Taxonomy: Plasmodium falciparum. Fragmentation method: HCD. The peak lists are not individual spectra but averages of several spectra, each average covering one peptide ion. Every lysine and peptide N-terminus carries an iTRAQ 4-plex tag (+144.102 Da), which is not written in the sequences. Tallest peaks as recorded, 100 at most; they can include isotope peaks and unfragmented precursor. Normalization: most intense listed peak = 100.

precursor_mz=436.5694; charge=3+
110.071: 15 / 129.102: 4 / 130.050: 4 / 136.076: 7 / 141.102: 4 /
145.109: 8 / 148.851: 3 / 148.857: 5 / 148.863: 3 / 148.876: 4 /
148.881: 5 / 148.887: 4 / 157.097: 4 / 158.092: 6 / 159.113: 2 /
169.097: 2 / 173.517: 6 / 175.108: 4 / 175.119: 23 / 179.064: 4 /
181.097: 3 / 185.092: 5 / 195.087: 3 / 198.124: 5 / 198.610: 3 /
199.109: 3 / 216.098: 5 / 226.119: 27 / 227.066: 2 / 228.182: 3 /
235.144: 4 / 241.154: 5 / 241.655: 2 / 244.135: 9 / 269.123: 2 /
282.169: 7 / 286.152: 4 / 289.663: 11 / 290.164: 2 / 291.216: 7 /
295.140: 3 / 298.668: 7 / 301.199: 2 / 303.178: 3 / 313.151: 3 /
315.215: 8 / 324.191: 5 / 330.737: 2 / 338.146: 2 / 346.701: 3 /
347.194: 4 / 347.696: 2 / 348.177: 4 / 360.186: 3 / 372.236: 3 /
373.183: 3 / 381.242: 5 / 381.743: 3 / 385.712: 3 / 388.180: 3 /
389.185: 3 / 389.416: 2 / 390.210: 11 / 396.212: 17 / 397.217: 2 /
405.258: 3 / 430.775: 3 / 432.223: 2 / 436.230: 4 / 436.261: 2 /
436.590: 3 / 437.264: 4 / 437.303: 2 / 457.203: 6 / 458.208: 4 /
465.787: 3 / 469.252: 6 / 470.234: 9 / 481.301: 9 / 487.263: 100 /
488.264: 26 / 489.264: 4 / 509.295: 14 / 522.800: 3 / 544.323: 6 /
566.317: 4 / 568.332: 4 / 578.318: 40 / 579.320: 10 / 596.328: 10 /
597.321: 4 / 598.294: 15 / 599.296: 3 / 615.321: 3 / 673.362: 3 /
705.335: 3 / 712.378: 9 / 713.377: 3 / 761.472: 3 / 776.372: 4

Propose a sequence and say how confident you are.
HGGLSPQPSQR
Certainty: firm

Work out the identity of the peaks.
175.119 y1, 303.178 y2, 390.210 y3, 487.263 y4, 244.135 y4²⁺, 615.321 y5, 712.378 y6, 282.169 b1, 396.212 b3, 198.610 b3²⁺, 509.295 b4, 596.328 b5, 298.668 b5²⁺, 347.194 b6²⁺, 158.092 y1-NH3, 286.152 y2-NH3, 373.183 y3-NH3, 469.252 y4-H2O, 470.234 y4-NH3, 598.294 y5-NH3, 348.177 y6-NH3²⁺, 578.318 b5-H2O, 289.663 b5-H2O²⁺, 481.301 a4, 568.332 a5, 157.097 SP-CO internal, 185.092 SP internal, 198.124 PQ-CO internal, 216.098 SQ internal, 226.119 PQ internal, 295.140 SPQ-H2O internal, 313.151 SPQ internal, 110.071 imm. H, 145.109 cleaved tag, 290.164 b5-H2O²⁺ iso1, 347.696 b6²⁺ iso1, 397.217 b3 iso1, 488.264 y4 iso1, 489.264 y4 iso2, 579.320 b5-H2O iso1, 597.321 b5 iso1, 599.296 y5-NH3 iso1, 713.377 y6 iso1

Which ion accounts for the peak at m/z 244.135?
The peak at m/z 244.135 is assigned to y4²⁺, which represents the last 4 residues (PSQR), charge 2+.

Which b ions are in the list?
b1, b3, b4, b5 and b6.

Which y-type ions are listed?
y1, y2, y3, y4, y5 and y6.